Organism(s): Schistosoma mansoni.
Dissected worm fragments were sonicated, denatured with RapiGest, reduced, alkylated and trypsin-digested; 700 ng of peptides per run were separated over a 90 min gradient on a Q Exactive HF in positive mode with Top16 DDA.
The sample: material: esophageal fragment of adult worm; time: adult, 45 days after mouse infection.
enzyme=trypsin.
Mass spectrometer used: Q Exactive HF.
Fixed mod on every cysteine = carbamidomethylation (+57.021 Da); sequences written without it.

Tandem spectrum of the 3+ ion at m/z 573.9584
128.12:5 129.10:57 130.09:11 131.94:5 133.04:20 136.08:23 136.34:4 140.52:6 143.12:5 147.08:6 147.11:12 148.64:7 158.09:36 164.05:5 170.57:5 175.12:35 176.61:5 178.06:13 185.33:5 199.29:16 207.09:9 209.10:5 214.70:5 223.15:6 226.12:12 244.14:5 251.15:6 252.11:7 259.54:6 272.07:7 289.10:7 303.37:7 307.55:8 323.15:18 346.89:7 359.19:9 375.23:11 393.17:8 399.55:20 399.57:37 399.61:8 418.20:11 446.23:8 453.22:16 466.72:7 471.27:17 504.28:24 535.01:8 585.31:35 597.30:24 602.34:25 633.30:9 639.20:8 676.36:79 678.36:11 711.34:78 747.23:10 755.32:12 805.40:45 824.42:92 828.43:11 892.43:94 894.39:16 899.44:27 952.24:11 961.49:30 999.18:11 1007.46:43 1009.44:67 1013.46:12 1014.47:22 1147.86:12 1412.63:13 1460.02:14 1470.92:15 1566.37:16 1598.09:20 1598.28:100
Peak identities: 175.12 is y1 | 375.23 is y3 | 504.28 is y4 | 676.36 is y6 | 805.40 is y7 | 892.43 is y8 | 1007.46 is y9 | 244.14 is b2 | 471.27 is b4 | 585.31 is b5 | 828.43 is b7 | 158.09 is y1-17
ID: SRLNNKDSETAESIR
Probability: 99%
Explained intensity: 28%
Cleavages seen: 10 of 14
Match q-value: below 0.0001
Protein's organism: Schistosoma mansoni